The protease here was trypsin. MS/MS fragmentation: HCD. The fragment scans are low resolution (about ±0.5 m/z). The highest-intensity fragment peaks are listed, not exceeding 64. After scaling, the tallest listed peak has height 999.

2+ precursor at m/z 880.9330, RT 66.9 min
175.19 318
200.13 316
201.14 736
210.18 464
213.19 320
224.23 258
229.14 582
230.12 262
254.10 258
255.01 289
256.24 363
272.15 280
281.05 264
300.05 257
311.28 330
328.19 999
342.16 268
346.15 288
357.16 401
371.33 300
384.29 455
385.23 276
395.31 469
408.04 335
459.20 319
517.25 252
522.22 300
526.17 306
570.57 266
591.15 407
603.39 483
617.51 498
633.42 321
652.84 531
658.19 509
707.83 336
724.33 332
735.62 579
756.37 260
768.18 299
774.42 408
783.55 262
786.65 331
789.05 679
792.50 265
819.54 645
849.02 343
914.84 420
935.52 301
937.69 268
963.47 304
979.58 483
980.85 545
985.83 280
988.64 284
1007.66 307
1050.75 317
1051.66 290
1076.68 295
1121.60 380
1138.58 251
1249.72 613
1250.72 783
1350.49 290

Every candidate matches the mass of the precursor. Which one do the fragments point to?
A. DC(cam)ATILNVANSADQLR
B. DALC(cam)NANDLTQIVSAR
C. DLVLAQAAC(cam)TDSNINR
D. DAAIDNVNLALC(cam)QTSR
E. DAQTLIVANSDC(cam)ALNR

C, peptide DLVLAQAAC(cam)TDSNINR.

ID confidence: confident
Labelled peaks: 175.19 y(1); 201.14 a(2); 229.14 b(2); 272.15 y(2)-NH3; 300.05 a(3); 328.19 b(3); 384.29 y(3)-H2O; 526.17 y(9)^2; 603.39 y(5); 819.54 y(7); 979.58 y(8); 1050.75 y(9); 1121.60 y(10); 1249.72 y(11)